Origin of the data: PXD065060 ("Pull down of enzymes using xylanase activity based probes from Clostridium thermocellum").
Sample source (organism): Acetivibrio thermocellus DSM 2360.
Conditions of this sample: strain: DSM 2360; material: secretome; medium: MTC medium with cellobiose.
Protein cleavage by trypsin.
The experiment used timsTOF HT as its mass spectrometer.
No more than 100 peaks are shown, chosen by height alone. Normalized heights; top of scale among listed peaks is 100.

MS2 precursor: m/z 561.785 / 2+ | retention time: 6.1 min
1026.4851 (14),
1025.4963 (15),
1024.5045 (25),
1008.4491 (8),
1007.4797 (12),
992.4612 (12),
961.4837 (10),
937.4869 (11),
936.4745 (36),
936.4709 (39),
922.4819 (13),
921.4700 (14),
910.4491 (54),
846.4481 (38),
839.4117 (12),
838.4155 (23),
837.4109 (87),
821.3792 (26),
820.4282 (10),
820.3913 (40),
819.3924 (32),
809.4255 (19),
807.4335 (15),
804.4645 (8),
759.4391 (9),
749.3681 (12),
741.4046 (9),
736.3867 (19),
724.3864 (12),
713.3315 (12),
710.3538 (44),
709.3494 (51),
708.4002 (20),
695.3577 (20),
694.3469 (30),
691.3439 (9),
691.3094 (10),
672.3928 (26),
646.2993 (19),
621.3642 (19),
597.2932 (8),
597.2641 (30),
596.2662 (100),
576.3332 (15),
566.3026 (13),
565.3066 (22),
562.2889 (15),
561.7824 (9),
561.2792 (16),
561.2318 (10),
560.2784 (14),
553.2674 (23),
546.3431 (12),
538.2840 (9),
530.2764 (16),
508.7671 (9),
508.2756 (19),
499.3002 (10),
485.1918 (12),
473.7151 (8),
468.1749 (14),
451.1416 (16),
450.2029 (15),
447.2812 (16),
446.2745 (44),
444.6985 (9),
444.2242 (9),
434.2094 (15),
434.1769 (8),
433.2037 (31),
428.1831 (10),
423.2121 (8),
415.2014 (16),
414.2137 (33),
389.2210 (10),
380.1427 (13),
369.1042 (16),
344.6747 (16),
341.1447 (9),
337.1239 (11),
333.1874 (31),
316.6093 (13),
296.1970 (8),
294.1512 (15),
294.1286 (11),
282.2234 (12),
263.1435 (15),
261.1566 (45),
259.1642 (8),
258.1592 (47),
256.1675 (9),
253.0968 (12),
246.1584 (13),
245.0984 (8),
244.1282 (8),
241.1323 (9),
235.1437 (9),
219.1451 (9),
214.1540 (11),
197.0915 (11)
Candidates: {"WVQIYGDNK": "99%"}
Modified residues: none
Bond coverage: 6 of 8
Protein's organism: Acetivibrio thermocellus
Neutral mass: 1121.555 Da
Peptide ends: one end was not made by the enzyme
Residues whose order the peaks leave open: G6-D7, N8-K9
Peak assignments: 261.1566 = y(2), 433.2037 = y(4), 596.2662 = y(5), 709.3494 = y(6), 837.4109 = y(7), 936.4745 = y(8), 414.2137 = b(3), 244.1282 = y(2)-NH3, 691.3439 = y(6)-H2O, 819.3924 = y(7)-H2O, 820.3913 = y(7)-NH3, 258.1592 = a(2), 553.2674 = precursor-NH3++, 561.7824 = precursor++, 259.1642 = a(2) 13C, 434.2094 = y(4) 13C, 597.2641 = y(5) 13C, 710.3538 = y(6) 13C, 838.4155 = y(7) 13C, 839.4117 = y(7) 13C2